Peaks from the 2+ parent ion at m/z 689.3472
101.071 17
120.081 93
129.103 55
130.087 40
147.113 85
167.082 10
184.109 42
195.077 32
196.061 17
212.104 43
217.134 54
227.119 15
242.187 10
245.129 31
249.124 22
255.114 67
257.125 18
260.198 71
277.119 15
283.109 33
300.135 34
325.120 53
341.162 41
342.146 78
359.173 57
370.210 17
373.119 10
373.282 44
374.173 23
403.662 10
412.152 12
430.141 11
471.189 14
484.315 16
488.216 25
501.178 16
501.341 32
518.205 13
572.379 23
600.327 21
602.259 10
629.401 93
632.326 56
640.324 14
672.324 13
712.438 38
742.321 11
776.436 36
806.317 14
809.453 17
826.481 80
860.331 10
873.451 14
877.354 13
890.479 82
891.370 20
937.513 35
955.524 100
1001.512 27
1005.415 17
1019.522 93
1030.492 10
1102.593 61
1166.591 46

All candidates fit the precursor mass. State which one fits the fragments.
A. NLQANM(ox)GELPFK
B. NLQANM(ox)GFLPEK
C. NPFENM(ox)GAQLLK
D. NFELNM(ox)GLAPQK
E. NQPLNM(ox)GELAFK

C, that is, NPFENM(ox)GAQLLK.

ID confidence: 0.99
Fragment annotation:
147.11: y1
260.20: y2
373.28: y3
501.34: y4
572.38: y5
629.40: y6
776.44: y7
890.48: y8
1019.52: y9
1166.59: y10
632.33: y11(2+)
212.10: b2
359.17: b3
488.22: b4
602.26: b5
806.32: b7
877.35: b8
1005.42: b9
129.10: y1-H2O
130.09: y1-NH3
242.19: y2-H2O
484.32: y4-NH3
712.44: y7-CH4SO
826.48: y8-CH4SO
873.45: y8-NH3
955.52: y9-CH4SO
1001.51: y9-H2O
1102.59: y10-CH4SO
600.33: y11-CH4SO(2+)
195.08: b2-NH3
341.16: b3-H2O
342.15: b3-NH3
471.19: b4-NH3
742.32: b7-CH4SO
860.33: b8-NH3
184.11: a2
217.13: int PF-CO
245.13: int PF
249.12: int FE-CO
257.13: int GAQ
277.12: int FE
370.21: int GAQL
374.17: int PFE
101.07: immonium Q
120.08: immonium F